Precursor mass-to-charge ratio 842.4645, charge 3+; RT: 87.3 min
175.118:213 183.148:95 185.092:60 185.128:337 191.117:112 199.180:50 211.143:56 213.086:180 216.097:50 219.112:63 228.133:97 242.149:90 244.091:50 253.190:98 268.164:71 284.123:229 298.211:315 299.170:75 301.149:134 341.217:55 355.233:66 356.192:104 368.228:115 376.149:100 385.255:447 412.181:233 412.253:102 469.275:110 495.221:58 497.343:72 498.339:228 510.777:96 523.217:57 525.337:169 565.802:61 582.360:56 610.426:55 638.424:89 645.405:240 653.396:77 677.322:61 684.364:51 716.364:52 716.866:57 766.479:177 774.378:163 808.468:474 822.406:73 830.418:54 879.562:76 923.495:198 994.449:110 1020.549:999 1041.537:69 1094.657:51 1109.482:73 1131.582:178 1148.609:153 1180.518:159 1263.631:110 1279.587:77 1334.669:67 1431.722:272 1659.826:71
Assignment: IALLGGIQINTPADQPDYFLPLR
Certainty: very high, 99%
Mods: none
Error: +1.1 ppm
Matched intensity: 81%
Bond coverage: 17 of 22
Measured neutral mass: 2524.372 Da
Residues the ladder does not order: I1-A2, L4-G6, N10-T11, P21-L22
Fragment annotation: 1020.549 y8, 808.468 y6, 385.255 y3, 185.128 b2, 298.211 b3, 1431.722 y12, 645.405 y5, 412.181 internal PADQ, 284.123 internal PAD, 498.339 y4, 175.118 y1, 923.495 y7, 213.086 internal PD, 1131.582 y9-NH3, 766.479 b8, 525.337 b6, 1148.609 y9, 368.228 y3-NH3, 469.275 internal IQIN, 1263.631 y10, 356.192 internal QIN, 412.253 internal GIQI, 376.149 internal PDY, 228.133 internal IN, 510.777 y8^2, 183.148 internal LP-CO, 242.149 internal IQ, 638.424 b7, 879.562 b9, 299.170 internal GIQ, 497.343 a6, 1334.669 y11, 355.233 internal IQI, 565.802 y9-H2O^2, 185.092 internal PD-CO, 523.217 internal PDYF, 716.866 y12^2 isotope, 211.143 internal LP, 341.217 internal LLGG, 610.426 a7, 716.364 y12^2, 1094.657 b11, 216.097 internal NT, 244.091 internal DQ

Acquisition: Sample origin: Phaeodactylum tricornutum. The sample: material: cells. Cleavage enzyme: trypsin. Instrument of acquisition: Q Exactive Plus.